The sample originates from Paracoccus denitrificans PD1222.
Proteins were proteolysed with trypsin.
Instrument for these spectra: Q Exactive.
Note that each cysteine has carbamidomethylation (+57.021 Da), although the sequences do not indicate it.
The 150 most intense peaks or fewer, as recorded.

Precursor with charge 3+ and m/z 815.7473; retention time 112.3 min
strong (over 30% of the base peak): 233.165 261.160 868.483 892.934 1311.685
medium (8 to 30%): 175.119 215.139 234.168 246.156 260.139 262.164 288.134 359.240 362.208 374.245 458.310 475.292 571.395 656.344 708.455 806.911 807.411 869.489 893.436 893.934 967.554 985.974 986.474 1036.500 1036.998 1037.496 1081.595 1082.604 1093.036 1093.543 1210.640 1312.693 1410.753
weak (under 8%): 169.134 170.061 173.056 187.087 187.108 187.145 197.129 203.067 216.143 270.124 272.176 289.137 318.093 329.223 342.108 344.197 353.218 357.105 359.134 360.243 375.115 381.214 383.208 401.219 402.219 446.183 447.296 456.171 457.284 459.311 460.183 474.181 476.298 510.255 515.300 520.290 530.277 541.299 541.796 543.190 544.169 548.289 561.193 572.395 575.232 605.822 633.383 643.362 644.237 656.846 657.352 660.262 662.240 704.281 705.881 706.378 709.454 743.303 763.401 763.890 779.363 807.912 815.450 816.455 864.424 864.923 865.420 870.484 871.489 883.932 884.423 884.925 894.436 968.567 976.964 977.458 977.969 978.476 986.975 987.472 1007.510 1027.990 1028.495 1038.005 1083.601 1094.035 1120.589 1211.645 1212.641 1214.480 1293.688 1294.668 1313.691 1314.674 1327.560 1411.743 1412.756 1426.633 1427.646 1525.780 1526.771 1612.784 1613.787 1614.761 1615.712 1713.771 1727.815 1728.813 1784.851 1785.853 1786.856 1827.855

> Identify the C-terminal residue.
R, that is, arginine.

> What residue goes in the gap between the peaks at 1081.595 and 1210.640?
The gap equals 129.045 and corresponds to glutamate (E), which has a residue mass of 129.043.

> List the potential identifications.
IFITWGDSDVTENVCHLVLAR
Estimated probability: 99%

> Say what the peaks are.
y1 175.119
y2 246.156
y3 359.240
y4 458.310
y5 571.395
y6 708.455
y7 868.483
y8 967.554
y9 1081.595
y9++ 541.299
y10 1210.640
y10++ 605.822
y11 1311.685
y11++ 656.344
y12 1410.753
y12++ 705.881
y13 1525.780
y13++ 763.401
y14++ 806.911
y15++ 864.424
y16 1784.851
y16++ 892.934
y17++ 985.974
y18++ 1036.500
y19++ 1093.036
b2 261.160
b3 374.245
b4 475.292
y11-NH3 1294.668
y16-H2O++ 883.932
y16-NH3++ 884.423
y17-H2O++ 976.964
y17-NH3++ 977.458
y18-NH3++ 1027.990
b4-H2O 457.284
b5-H2O 643.362
a2 233.165
a4 447.296
internal GD 173.056
internal IT-CO 187.145
internal IT-H2O 197.129
internal DS 203.067
internal IT 215.139
internal TW-CO 260.139
internal TW-H2O 270.124
internal TW 288.134
internal DSD 318.093
internal FIT-H2O 344.197
internal WGD 359.134
internal FIT 362.208
internal GDSD 375.115
internal ITW-H2O 383.208
internal ITW 401.219
internal TWGD 460.183
internal FITW 548.289
internal IT isotope 216.143
a2 isotope 234.168
b2 isotope 262.164
internal TW isotope 289.137
y3 isotope 360.243
y4 isotope 459.311
b4 isotope 476.298
y9++ isotope 541.796
y5 isotope 572.395
y11++ isotope 656.846
y11++ 2nd isotope 657.352
y12++ isotope 706.378
y6 isotope 709.454
y14++ isotope 807.411
y14++ 2nd isotope 807.912
y15++ isotope 864.923
y15++ 2nd isotope 865.420
y7 isotope 869.489
y16-NH3++ isotope 884.925
y16++ isotope 893.436
y16++ 2nd isotope 893.934
y16++ 3rd isotope 894.436
y17-NH3++ isotope 977.969
y17-NH3++ 2nd isotope 978.476
y17++ isotope 986.474
y17++ 2nd isotope 986.975
y17++ 3rd isotope 987.472
y18-NH3++ isotope 1028.495
y18++ isotope 1036.998
y18++ 2nd isotope 1037.496
y18++ 3rd isotope 1038.005
y9 isotope 1082.604
y9 2nd isotope 1083.601
y19++ isotope 1093.543
y19++ 2nd isotope 1094.035
y10 isotope 1211.645
y10 2nd isotope 1212.641
y11 isotope 1312.693
y11 2nd isotope 1313.691
y13 isotope 1526.771
y16 isotope 1785.853
y16 2nd isotope 1786.856